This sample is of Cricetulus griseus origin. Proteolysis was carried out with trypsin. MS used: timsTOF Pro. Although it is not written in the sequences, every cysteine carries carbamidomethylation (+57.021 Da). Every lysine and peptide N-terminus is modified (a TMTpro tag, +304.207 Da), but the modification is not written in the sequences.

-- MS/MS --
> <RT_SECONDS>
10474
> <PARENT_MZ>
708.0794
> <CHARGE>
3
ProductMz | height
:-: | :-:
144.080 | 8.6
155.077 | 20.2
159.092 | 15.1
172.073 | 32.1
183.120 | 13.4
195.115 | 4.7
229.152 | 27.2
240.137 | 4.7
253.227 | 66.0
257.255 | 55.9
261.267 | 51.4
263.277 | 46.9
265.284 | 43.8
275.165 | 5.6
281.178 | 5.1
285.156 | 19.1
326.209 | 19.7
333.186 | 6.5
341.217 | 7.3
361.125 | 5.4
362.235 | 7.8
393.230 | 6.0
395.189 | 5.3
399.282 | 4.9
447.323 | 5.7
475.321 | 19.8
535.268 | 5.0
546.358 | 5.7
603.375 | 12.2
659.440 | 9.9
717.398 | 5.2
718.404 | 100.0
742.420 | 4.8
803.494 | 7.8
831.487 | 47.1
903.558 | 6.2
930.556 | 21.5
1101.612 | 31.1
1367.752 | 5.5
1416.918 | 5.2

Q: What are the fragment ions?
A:
mz,ion
718.40,b_4
831.49,b_5
1101.61,b_8
229.15,y_2
930.56,b_6
475.32,b_2
326.21,y_3
285.16,internal NGL
603.38,b_3
803.49,a_5
362.24,b_1
447.32,a_2
1367.75,b_11-H2O

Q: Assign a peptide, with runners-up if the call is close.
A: GLQDLVNGLGNLQLGPPL (very strong)

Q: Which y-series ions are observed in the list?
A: y2 and y3.

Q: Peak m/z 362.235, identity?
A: mz=362.235; ion=b_1; description=the first residue (G), charge 1+

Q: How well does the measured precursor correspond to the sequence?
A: Calc. m/z 708.0779, error +2.1 ppm.

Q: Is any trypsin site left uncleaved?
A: There are none.